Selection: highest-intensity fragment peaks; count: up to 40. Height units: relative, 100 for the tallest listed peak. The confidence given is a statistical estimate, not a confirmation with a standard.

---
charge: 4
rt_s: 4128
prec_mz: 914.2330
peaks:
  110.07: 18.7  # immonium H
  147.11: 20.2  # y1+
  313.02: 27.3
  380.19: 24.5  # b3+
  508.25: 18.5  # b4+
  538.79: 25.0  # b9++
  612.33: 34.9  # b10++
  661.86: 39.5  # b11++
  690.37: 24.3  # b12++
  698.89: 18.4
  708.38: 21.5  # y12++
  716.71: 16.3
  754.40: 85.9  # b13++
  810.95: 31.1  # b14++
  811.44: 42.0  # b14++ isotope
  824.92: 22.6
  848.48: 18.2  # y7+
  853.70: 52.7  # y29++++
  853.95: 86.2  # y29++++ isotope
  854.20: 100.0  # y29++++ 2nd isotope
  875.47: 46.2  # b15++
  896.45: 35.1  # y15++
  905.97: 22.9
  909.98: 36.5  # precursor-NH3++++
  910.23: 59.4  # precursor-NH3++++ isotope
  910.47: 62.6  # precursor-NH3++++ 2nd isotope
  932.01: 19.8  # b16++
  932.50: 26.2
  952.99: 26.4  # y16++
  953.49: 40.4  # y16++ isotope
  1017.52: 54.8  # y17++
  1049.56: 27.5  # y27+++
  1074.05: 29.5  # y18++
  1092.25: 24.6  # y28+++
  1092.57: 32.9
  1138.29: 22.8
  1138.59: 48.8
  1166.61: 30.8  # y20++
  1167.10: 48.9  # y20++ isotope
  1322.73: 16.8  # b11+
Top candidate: LEHQGIRIEFVGQIELFNDKSNTHEFVNLVK
Certainty: 90%
Error: +0.7 ppm; Intensity explained: 83%; Protein: Vacuolar protein sorting-associated protein 26A (VPS26A, O75436); Residues: 63-93; Organism: Homo sapiens; Stretches of unproven order: L1-E2, G5-E9, F17-D19, K20-H24, E25-V30

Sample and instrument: The biological material was derived from Homo sapiens. Proteolysis was carried out with trypsin. Dissociation method: HCD.